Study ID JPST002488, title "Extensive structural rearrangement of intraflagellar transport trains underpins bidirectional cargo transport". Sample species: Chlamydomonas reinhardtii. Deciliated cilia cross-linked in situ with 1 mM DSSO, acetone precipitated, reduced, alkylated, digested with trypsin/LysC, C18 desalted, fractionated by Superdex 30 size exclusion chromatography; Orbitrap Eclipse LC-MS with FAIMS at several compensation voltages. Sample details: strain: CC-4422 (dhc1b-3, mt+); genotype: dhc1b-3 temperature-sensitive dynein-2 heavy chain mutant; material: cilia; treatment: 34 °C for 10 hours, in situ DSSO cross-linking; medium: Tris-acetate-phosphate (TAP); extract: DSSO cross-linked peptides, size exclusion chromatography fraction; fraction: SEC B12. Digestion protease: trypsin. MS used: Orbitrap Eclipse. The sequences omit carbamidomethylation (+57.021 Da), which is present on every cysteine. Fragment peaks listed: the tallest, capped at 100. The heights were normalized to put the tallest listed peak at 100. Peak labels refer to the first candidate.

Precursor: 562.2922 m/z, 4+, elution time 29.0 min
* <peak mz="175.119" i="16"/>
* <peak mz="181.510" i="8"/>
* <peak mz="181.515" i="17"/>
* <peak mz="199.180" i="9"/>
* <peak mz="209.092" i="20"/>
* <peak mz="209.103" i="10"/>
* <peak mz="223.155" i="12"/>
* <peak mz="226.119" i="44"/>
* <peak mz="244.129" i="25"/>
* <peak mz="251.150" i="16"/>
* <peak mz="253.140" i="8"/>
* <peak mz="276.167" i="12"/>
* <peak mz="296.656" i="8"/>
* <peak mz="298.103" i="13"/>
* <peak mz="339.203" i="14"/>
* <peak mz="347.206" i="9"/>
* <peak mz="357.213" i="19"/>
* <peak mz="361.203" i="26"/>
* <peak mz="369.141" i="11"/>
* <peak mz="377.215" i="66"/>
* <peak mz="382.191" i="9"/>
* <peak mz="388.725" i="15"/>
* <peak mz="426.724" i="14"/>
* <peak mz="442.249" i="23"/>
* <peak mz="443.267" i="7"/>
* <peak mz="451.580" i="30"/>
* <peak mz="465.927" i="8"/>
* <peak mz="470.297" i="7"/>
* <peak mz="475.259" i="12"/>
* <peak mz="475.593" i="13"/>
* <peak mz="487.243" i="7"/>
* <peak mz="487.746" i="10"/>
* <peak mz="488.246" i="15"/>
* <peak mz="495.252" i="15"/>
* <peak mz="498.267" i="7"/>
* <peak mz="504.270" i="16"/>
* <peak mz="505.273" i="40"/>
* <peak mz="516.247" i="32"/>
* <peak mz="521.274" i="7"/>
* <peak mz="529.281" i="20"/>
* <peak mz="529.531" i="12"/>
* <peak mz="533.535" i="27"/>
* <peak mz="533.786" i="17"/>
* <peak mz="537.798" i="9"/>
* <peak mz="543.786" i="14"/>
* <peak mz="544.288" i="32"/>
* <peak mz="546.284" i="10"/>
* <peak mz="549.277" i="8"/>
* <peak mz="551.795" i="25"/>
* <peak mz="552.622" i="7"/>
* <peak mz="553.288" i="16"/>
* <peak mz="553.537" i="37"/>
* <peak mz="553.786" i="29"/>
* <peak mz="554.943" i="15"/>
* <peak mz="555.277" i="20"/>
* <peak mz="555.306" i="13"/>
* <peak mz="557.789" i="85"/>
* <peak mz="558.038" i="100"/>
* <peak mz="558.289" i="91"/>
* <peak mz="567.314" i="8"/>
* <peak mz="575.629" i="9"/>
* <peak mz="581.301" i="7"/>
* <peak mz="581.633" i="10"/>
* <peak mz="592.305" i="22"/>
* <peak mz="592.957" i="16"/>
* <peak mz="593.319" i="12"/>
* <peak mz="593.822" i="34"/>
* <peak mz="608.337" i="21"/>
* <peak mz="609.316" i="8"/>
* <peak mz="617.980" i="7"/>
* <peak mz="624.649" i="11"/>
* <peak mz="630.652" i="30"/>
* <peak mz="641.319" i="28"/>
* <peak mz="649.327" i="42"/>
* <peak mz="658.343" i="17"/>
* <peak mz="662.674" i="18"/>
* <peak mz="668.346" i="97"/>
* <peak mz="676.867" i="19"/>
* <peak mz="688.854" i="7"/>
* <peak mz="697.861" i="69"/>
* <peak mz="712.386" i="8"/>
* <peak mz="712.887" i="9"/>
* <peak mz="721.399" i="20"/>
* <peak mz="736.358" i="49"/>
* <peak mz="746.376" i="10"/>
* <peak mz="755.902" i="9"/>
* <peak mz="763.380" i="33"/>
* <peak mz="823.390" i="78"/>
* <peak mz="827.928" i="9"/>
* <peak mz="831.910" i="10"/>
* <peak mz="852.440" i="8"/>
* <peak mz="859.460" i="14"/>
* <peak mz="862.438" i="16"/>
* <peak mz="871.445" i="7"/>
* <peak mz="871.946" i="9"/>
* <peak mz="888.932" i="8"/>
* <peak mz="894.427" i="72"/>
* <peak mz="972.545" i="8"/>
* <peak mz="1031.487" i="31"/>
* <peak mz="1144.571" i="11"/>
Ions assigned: y(1) 175.119, int(HA) 209.103, int(IH-CO) 223.155, b(2)-H2O 226.119, b(2) 244.129, int(IH) 251.150, y(4)++ 253.140, y(2) 276.167, y(5)++ 296.656, b(3)-H2O 339.203, b(3) 357.213, b(6)++ 361.203, y(3) 377.215, y(11)+++ 382.191, b(7)++ 426.724, b(11)+++ 451.580, b(4) 470.297, b(12)+++ 475.259, b(12)+++ M+1 475.593, y(4)-NH3 488.246, b(13)+++ 504.270, y(4) 505.273, y(10)++ 516.247, y(19)++++ 533.535, y(19)++++ M+1 533.786, b(9)++ 551.795, y(15)+++ 554.943, y(15)+++ M+1 555.277, prec-H2O++++ 557.789, prec-NH3++++ 558.038, prec-NH3++++ M+1 558.289, b(5)-NH3 567.314, b(16)+++ 581.301, b(16)+++ M+1 581.633, y(5) 592.305, y(16)+++ 592.957, b(10)++ 608.337, y(17)+++ 630.652, y(12)++ 641.319, y(6) 649.327, y(18)+++ 668.346, b(11)++ 676.867, y(13)-H2O++ 688.854, y(13)++ 697.861, b(12)++ 712.386, b(12)++ M+1 712.887, b(6) 721.399, y(7) 736.358, b(13)++ 755.902, y(14)++ 763.380, y(8) 823.390, b(15)++ 827.928, y(15)++ 831.910, b(7) 852.440, b(16)-H2O++ 862.438, b(16)++ 871.445, b(16)++ M+1 871.946, y(16)++ 888.932, y(9) 894.427, y(10) 1031.487, y(11) 1144.571
Proposed sequence: DKLINHMIHIHASSGSQTTR
Posterior probability: 0.99
Modifications: none; Molecular formula: C94H156N32O30S; Calculated mass: 2245.1386 Da; Precursor mass error: +0.5 ppm; Backbone bonds with an ion: 19 of 19; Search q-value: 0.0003